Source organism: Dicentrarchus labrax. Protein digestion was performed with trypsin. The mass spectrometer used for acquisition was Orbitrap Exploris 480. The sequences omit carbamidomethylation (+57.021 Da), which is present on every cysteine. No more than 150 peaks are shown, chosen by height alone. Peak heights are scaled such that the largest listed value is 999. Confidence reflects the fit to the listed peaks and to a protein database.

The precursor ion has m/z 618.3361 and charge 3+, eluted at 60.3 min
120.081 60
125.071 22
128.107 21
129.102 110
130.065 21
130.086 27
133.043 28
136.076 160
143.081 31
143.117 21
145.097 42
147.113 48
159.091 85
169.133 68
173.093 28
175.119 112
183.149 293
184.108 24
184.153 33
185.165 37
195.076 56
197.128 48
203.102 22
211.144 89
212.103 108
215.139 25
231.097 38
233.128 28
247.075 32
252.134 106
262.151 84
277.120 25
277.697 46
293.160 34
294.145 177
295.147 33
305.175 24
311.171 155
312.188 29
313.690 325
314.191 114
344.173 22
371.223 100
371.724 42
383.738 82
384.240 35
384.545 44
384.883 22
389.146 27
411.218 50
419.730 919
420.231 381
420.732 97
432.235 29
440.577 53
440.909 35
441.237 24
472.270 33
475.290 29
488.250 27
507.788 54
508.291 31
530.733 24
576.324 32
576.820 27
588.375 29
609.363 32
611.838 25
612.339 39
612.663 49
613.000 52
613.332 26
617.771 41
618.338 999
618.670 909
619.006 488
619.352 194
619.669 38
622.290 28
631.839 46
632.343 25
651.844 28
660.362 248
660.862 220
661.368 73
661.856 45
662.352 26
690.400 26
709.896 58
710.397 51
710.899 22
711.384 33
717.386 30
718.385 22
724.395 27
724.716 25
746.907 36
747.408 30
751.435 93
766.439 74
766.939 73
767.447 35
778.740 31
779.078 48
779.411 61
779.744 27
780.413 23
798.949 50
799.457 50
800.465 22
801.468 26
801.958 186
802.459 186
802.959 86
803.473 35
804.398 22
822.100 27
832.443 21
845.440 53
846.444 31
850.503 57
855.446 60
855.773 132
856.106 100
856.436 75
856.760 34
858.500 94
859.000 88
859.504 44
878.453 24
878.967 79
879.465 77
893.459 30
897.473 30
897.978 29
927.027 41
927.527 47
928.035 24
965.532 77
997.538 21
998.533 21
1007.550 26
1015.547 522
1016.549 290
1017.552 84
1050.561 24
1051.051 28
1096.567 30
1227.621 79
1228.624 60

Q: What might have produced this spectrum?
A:
#1 RVVRDPN[+0.9840]GIGAWVAWR [0.99]

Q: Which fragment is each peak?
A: 120.081 [b2-NH3++] | 159.091 [imm(W)] | 175.119 [y1] | 305.175 [b5-NH3++] | 313.690 [b5++] | 314.191 [b5++ M+1] | 344.173 [y2-NH3] | 411.218 [b7-NH3++] | 419.730 [b7++] | 420.231 [b7++ M+1] | 420.732 [b7++ M+2] | 432.235 [y3] | 612.663 [precursor-NH3+++] | 613.000 [precursor-NH3+++ M+1] | 613.332 [precursor-NH3+++ M+2] | 618.338 [precursor+++] | 618.670 [precursor+++ M+1] | 619.006 [precursor+++ M+2] | 661.856 [b12++] | 662.352 [b12++ M+1] | 711.384 [b13++] | 717.386 [y5] | 718.385 [y5 M+1] | 746.907 [b14++] | 747.408 [b14++ M+1] | 845.440 [y7] | 846.444 [y7 M+1] | 878.453 [b8-NH3] | 1015.547 [y9] | 1016.549 [y9 M+1] | 1017.552 [y9 M+2] | 1227.621 [y11] | 1228.624 [y11 M+1]

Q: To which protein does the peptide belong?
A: lysozyme (A0A7R6LUA0), residues 111 to 126; it is shared, with other genes numbering 1.

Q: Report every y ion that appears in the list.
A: y1, y3, y5, y7, y9 and y11.

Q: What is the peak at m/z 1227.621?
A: The peak at m/z 1227.621 is assigned to y11, which represents the last 11 residues (PNGIGAWVAWR), charge 1+.